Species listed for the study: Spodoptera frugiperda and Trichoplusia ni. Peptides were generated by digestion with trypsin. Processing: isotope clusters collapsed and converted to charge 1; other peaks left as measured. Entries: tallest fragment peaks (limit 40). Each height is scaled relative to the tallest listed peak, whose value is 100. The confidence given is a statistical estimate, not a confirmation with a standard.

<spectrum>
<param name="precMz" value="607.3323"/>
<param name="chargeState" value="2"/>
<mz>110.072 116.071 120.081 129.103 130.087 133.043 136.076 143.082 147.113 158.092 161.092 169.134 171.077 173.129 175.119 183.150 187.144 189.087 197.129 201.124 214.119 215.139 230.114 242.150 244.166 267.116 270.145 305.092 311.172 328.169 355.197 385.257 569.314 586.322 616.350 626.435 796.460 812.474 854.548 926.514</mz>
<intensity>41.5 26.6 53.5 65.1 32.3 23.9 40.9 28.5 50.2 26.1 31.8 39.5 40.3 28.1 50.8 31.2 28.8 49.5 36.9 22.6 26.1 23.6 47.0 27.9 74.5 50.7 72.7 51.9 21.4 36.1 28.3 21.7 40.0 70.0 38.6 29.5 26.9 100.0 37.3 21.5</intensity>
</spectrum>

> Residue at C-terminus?
Lysine (K)

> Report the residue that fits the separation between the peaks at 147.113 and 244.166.
The two peaks differ by 97.053; this matches proline (P), residue mass 97.053.

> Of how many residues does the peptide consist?
It has 11 residues.

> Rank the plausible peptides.
STVNPVMLQPK (confidence 0.99)

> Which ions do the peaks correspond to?
* 147.113 = y1
* 244.166 = y2
* 616.350 = y5
* 812.474 = y7
* 926.514 = y8
* 189.087 = b2
* 129.103 = y1-H2O
* 130.087 = y1-NH3
* 355.197 = y3-NH3
* 171.077 = b2-H2O
* 270.145 = b3-H2O
* 161.092 = a2
* 311.172 = int. VNP
* 328.169 = int. PVM
* 569.314 = int. PVMLQ

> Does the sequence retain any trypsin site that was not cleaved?
No site was missed.

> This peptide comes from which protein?
Cytochrome P450 CYP12A2-like protein transcript variant 2 (A0A5Q0TYV3, Spodoptera frugiperda), residues 159 to 169 (shared; other genes: 5).

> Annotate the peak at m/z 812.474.
At m/z 812.474 the ion is y7, which denotes the last 7 residues (PVMLQPK), charge 1+.